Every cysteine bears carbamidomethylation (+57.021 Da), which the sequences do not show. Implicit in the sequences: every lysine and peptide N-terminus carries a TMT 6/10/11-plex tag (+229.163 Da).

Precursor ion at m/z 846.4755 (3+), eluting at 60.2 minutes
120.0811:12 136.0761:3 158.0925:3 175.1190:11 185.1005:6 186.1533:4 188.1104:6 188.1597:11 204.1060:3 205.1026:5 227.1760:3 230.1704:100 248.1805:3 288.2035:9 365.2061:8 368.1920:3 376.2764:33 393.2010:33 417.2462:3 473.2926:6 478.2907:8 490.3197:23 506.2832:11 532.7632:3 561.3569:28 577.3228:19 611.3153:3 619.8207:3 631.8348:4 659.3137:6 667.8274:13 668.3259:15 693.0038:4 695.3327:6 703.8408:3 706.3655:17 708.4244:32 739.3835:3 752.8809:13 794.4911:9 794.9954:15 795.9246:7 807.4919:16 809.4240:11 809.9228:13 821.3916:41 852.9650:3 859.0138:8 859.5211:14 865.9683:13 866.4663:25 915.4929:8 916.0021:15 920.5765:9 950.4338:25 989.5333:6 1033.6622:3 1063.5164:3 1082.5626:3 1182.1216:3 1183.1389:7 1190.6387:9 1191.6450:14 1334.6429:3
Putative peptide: M(+31.99)LAEDELRDAVLLVFANK - 90%
Modified residues: dioxidation on M1
Formula: C107[13C]8H191N25[15N]2O34S
Calculated monoisotopic mass: 2536.3977 Da
Mass error: +2.8 ppm
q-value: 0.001
Measured neutral mass: 2536.405 Da
Order not fixed by the main ion series: R8-D9, A10-V11
Fragment ions:
imm F: 120.0811
int. LL: 227.1760
whole tag: 230.1704
a1+: 365.2061
y1+: 376.2764
b1+: 393.2010
y2-NH3+: 473.2926
a2+: 478.2907
y2+: 490.3197
b2+: 506.2832
y3+: 561.3569
b3+: 577.3228
b9-NH3++: 659.3137
b9++: 667.8274
b9++ isotope: 668.3259
b4+: 706.3655
y4+: 708.4244
b11++: 752.8809
y12++: 794.4911
y12++ isotope: 794.9954
y5+: 807.4919
b12++: 809.4240
b12++ isotope: 809.9228
b5+: 821.3916
y13++: 859.0138
y13++ isotope: 859.5211
b13++: 865.9683
b13++ isotope: 866.4663
b14++: 915.4929
b14++ isotope: 916.0021
y6+: 920.5765
b6+: 950.4338
y7+: 1033.6622
b7+: 1063.5164
b9+: 1334.6429

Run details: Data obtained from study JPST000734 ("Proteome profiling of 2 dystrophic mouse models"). Species: Mus musculus. Experimental condition: strain: C57BL/6 background; material: tibialis anterior muscle; health: mixed: healthy and Duchenne muscular dystrophy models; time: 80 weeks of age; multiplexed genotypes: wild type, mdx, mdx52 (3 mice each); fraction: IEF fraction 36. Digestion was done with trypsin. Fragmentation: HCD; instrument: Q Exactive.